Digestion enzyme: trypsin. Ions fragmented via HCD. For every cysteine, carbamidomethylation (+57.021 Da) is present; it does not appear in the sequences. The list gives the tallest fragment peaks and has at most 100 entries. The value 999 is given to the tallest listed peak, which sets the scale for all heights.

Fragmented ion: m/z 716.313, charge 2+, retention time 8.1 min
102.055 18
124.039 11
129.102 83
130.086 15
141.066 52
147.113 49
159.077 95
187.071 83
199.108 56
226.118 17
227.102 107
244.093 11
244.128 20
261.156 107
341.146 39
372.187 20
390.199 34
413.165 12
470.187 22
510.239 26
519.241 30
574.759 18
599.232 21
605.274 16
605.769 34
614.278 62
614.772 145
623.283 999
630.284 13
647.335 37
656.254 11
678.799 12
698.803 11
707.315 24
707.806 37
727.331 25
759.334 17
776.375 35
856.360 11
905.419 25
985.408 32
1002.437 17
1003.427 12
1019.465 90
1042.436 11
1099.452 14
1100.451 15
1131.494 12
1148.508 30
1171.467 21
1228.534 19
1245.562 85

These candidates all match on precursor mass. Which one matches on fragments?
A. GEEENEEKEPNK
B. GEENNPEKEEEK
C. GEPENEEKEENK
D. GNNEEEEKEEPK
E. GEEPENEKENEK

C, i.e. GEPENEEKEENK. Matches (b and y ions) = 6 for A, 4 for B, 18 for C, 1 for D and 13 for E.

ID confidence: very high, 99%
Fragment annotation:
102.055 Imm-E
129.102 y1-18
130.086 y1-17
147.113 y1
159.077 a2
187.071 b2
199.108 internal EP-28
227.102 internal EP
244.093 internal EN
244.128 y2-17
261.156 y2
341.146 internal PEN
372.187 y3-18
390.199 y3
413.165 b4
470.187 internal EPEN
510.239 y8^2
519.241 y4
574.759 y9^2
599.232 internal PENEE
614.278 y10-18^2
614.772 y10-17^2
623.283 y10^2
647.335 y5
656.254 b6
678.799 y11-18^2
707.315 precursor-18^2
707.806 precursor-17^2
727.331 internal PENEEK
776.375 y6
905.419 y7
1002.437 y8-17
1019.465 y8
1042.436 b9
1148.508 y9
1171.467 b10
1228.534 y10-17
1245.562 y10